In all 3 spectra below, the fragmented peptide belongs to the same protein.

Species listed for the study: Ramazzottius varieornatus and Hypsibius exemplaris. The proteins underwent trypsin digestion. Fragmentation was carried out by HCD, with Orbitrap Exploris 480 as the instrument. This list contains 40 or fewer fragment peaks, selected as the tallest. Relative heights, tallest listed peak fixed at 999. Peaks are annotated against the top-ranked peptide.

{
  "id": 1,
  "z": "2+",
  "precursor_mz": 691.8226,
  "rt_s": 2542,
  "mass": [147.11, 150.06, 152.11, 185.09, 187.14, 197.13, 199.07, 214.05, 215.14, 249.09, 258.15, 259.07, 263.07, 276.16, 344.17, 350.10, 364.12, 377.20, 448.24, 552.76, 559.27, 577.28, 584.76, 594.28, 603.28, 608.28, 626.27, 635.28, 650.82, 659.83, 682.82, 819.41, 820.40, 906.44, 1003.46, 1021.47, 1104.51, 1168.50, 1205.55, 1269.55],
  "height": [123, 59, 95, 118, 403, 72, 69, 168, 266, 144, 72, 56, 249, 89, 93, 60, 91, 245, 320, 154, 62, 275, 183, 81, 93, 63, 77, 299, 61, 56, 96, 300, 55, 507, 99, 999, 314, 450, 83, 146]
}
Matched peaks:
mz,ion
147.11,y1
276.16,y2
377.20,y3
448.24,y4
577.28,y5
819.41,y7
906.44,y8
1021.47,y9
1168.50,y10
584.76,y10²⁺
1269.55,y11
635.28,y11²⁺
215.14,b2
258.15,y2-H2O
559.27,y5-H2O
1003.46,y9-H2O
1104.51,y10-CH4SO
552.76,y10-CH4SO²⁺
1205.55,y11-CH4SO
603.28,y11-CH4SO²⁺
626.27,y11-H2O²⁺
197.13,b2-H2O
344.17,b3-H2O
187.14,a2
659.83,prec-CH4SO²⁺
682.82,prec-H2O²⁺
249.09,int TM[Oxidation]
263.07,int M[Oxidation]D
350.10,int M[Oxidation]DS
364.12,int TM[Oxidation]D
Leading candidate: LTM[Oxidation]DSELEATEK [0.99]

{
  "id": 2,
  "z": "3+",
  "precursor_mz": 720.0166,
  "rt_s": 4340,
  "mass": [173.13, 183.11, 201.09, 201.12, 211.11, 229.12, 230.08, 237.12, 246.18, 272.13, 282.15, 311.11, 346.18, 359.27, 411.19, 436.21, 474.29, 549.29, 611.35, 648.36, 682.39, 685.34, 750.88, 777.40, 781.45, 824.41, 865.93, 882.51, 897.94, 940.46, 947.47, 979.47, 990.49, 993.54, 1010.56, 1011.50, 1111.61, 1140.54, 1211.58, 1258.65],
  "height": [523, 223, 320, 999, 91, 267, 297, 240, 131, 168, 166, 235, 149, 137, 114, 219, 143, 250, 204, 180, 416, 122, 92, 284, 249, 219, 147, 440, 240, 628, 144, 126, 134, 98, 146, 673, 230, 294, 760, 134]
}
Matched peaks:
mz,ion
246.18,y2
359.27,y3
474.29,y4
611.35,y5
682.39,y6
781.45,y7
882.51,y8
1010.56,y9
1111.61,y10
1258.65,y11
750.88,y13²⁺
824.41,y14²⁺
897.94,y15²⁺
979.47,y16²⁺
201.12,b2
993.54,y9-NH3
685.34,y12-NH3²⁺
865.93,y15-CH4SO²⁺
183.11,b2-H2O
346.18,b3-H2O
173.13,a2
229.12,int DL
311.11,int YM[Oxidation]
Leading candidate: VTYM[Oxidation]FNQM[Oxidation]TQTVAHDLVK [0.99]

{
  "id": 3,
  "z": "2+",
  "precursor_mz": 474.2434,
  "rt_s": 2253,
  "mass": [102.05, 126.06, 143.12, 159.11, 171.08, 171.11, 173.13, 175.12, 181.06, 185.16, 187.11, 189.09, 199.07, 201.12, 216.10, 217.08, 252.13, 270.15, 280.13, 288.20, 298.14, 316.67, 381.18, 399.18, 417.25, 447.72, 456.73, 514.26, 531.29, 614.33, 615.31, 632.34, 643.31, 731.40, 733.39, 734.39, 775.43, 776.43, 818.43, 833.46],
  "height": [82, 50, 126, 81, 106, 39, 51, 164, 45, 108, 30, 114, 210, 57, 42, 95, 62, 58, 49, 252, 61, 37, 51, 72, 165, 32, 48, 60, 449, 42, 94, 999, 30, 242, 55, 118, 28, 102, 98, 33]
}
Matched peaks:
mz,ion
175.12,y1
288.20,y2
417.25,y3
531.29,y4
632.34,y5
316.67,y5²⁺
731.40,y6
818.43,y7
217.08,b2
514.26,y4-NH3
614.33,y5-H2O
615.31,y5-NH3
199.07,b2-H2O
298.14,b3-H2O
102.05,a1
189.09,a2
159.11,int SV-CO
173.13,int VT-CO
187.11,int SV
201.12,int VT
216.10,int TN
Leading candidate: ESVTNELR [0.99]

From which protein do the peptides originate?
Chorion peroxidase (RvY_08671-1, A0A1D1V6M2, Ramazzottius varieornatus).

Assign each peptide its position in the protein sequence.
LTMDSELEATEK (58-69), VTYMFNQMTQTVAHDLVK (401-418), ESVTNELR (509-516).

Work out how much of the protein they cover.
In residues: 38 of 907, or 4%.